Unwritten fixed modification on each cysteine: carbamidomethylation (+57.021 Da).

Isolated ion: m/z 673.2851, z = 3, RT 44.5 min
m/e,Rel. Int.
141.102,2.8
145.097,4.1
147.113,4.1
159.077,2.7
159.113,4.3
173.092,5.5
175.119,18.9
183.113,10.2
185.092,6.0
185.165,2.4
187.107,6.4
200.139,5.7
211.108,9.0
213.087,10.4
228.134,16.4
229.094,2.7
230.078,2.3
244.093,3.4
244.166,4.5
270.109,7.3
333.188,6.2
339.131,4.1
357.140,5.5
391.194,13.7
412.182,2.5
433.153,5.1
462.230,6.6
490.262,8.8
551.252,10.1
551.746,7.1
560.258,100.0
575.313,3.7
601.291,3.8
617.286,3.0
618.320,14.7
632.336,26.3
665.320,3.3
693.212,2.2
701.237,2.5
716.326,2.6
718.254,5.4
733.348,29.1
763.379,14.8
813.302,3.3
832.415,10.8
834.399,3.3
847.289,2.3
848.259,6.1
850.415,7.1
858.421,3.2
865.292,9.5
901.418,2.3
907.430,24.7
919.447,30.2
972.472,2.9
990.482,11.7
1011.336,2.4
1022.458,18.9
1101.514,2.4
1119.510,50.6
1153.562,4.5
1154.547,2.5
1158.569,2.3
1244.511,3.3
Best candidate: ATDNSDNM[Oxidation]YASVDQVTDR
Certainty: 99%
Theoretical neutral mass: 2016.8331 Da; Error: +0.2 ppm; Intensity explained: 29%; From protein: Ribosomal protein rpS22, plastidal (rps22, D8LG85); Residues: 134-151; Protein's organism: Ectocarpus siliculosus; Order taken from the database: A1-T2, D3-M8, T16-D17
Assignments: 175.119: y1, 391.194: y3, 490.262: y4, 618.320: y5, 733.348: y6, 832.415: y7, 919.447: y8, 990.482: y9, 173.092: b2, 865.292: b8, 601.291: y5-NH3, 716.326: y6-NH3, 972.472: y9-H2O, 270.109: b3-H2O, 701.237: b7-NH3, 847.289: b8-H2O, 1011.336: b9-NH3, 145.097: a2
Likely also present: LNPDGSMGLEASR (2+), giving 228.134: b2, 333.188: y3, 462.230: y4, 575.313: y5, 632.336: y6, 763.379: y7, 907.430: y9, 1022.458: y10, 1119.510: y11

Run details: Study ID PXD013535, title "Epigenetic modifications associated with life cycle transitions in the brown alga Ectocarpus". The origin of the sample is Ectocarpus siliculosus. Sample details: strain: Ec32; material: histones from isolated nuclei; extract: acid-extracted histones, SDS-PAGE gel band, protease digest. Protease for the digest: trypsin. Which instrument and fragmentation? Q Exactive HF-X and HCD.